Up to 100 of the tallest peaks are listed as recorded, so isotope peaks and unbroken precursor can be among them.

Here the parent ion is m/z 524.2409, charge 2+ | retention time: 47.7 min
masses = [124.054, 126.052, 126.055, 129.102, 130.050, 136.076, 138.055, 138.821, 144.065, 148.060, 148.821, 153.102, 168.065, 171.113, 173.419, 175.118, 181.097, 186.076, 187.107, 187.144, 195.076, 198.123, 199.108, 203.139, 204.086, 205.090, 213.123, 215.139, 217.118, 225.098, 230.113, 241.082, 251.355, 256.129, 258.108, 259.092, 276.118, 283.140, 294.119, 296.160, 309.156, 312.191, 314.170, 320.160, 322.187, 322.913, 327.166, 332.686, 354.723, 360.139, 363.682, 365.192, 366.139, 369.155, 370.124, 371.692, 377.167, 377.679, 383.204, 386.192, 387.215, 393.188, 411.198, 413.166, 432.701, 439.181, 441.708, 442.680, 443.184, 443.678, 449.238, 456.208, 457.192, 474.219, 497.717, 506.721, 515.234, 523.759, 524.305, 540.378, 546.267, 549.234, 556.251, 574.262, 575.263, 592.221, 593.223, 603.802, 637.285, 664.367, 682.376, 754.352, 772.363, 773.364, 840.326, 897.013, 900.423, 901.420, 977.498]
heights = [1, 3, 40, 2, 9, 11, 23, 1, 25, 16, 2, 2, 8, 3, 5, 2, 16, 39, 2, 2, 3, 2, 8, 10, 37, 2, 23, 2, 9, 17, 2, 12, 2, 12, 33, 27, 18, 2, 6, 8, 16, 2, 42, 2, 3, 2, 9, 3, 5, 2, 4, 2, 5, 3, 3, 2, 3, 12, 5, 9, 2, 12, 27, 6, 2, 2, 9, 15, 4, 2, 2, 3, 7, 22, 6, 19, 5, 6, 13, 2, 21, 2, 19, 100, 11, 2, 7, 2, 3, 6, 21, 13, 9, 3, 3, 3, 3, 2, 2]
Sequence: HSSVYPTQE
Assignment confidence: 99%
Other contenders: none found
Mods: none
Calculated mass: 1046.4669 Da
Precursor mass error: +0.3 ppm
Cleavages seen: 6 of 8
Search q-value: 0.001
Protein: Interleukin enhancer-binding factor 3 (ILF3, Q12906)
Taxon: Homo sapiens
Neutral mass: 1046.467 Da
Marked peaks: 130.050 y1-18; 136.076 imm(Y); 148.060 y1; 171.113 PT-28 internal; 181.097 PT-18 internal; 187.107 SV internal; 199.108 PT internal; 225.098 b2; 230.113 TQ internal; 258.108 y2-18; 259.092 y2-17; 276.118 y2; 294.119 b3-18; 309.156 PTQ-18 internal; 327.166 PTQ internal; 360.139 y3-17; 377.167 y3; 377.679 b7-18^2; 383.204 a4; 393.188 b4-18; 411.198 b4; 441.708 b8-18^2; 456.208 y4-18; 457.192 y4-17; 474.219 y4; 515.234 parent-18^2; 546.267 a5; 556.251 b5-18; 574.262 b5; 575.263 b5 isotope; 637.285 y5; 754.352 b7-18; 772.363 b7; 773.364 b7 isotope; 900.423 b8; 901.420 b8 isotope

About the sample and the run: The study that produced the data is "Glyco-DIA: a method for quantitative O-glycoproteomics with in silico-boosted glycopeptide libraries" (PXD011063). Source organism: Homo sapiens. Experimental condition: material: serum; depletion: top 12 abundant proteins depleted; extract: Jacalin lectin enrichment (T/Tn glycopeptides), high-pH fractionated. Digestion enzyme: trypsin. Mass spectrometer: Orbitrap Fusion. Fragmentation method: HCD.